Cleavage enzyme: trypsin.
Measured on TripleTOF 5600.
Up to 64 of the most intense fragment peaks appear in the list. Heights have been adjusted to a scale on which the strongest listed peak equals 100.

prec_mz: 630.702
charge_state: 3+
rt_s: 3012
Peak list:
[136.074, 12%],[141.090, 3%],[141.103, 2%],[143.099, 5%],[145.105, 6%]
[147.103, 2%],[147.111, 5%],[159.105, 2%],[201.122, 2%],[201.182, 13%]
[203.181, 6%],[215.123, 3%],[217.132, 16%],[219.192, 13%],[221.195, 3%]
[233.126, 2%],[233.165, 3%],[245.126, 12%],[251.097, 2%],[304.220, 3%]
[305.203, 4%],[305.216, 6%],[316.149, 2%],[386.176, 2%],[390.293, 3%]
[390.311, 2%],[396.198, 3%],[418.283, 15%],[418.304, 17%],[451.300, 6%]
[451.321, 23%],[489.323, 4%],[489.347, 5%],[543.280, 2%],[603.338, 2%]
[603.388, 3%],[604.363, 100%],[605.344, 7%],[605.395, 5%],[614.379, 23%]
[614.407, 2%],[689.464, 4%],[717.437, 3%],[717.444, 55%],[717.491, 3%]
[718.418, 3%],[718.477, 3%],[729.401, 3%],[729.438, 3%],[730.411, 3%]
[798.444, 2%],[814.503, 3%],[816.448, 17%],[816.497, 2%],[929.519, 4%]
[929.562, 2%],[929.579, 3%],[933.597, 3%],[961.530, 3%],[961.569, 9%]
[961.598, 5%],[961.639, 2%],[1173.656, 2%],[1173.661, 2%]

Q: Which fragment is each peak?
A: 136.074 immonium Y, 201.122 internal LS, 305.216 intact tag, 316.149 internal LSD, 418.304 b1, 451.321 y1, 604.363 b3, 614.379 y2, 717.444 b4, 729.401 y3, 798.444 y4-H2O, 814.503 b5, 816.448 y4, 929.519 y5, 961.569 b6, 1173.656 y7

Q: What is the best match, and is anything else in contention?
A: [iTRAQ8plex]-IADIPFLSDYK[iTRAQ8plex]
Certainty: 0.99

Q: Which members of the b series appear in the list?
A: b1, b3, b4, b5 and b6.

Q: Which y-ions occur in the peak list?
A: y1, y2, y3, y4, y5 and y7.

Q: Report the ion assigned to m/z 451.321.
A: What appears at m/z 451.321 is y1, namely the last residue (K), charge 1+.

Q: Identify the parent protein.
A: Calnexin homolog (Ahy_A03g012339, A0A445DT61), residues 445 to 455; the same sequence is also encoded elsewhere (other genes: 1).